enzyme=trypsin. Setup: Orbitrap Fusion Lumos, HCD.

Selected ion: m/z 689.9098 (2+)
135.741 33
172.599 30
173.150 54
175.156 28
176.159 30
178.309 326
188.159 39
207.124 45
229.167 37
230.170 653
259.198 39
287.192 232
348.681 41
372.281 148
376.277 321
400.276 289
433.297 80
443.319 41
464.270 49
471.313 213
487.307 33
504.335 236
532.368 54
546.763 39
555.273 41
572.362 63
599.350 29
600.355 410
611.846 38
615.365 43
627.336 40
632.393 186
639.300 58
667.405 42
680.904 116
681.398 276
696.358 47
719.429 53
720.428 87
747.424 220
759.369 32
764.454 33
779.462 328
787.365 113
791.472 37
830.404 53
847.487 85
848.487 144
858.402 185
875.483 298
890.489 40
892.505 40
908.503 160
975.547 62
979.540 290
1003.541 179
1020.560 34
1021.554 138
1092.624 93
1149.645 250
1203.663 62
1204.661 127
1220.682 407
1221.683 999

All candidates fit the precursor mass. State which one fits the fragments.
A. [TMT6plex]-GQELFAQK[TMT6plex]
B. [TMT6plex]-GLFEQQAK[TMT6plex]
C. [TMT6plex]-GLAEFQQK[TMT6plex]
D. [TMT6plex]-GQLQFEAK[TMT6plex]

Which one? C, [TMT6plex]-GLAEFQQK[TMT6plex]. The number of matched b and y ions is 6 for A, 6 for B, 14 for C and 4 for D.

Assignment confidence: very high
Fragment annotation: 376.277 is y1 | 504.335 is y2 | 632.393 is y3 | 779.462 is y4 | 908.503 is y5 | 979.540 is y6 | 1092.624 is y7 | 287.192 is b1 | 400.276 is b2 | 471.313 is b3 | 600.355 is b4 | 747.424 is b5 | 875.483 is b6 | 1003.541 is b7 | 487.307 is y2-NH3 | 615.365 is y3-NH3 | 890.489 is y5-H2O | 259.198 is a1 | 372.281 is a2 | 443.319 is a3 | 572.362 is a4 | 719.429 is a5 | 847.487 is a6 | 975.547 is a7 | 680.904 is p-H2O^2 | 681.398 is p-NH3^2 | 230.170 is intact tag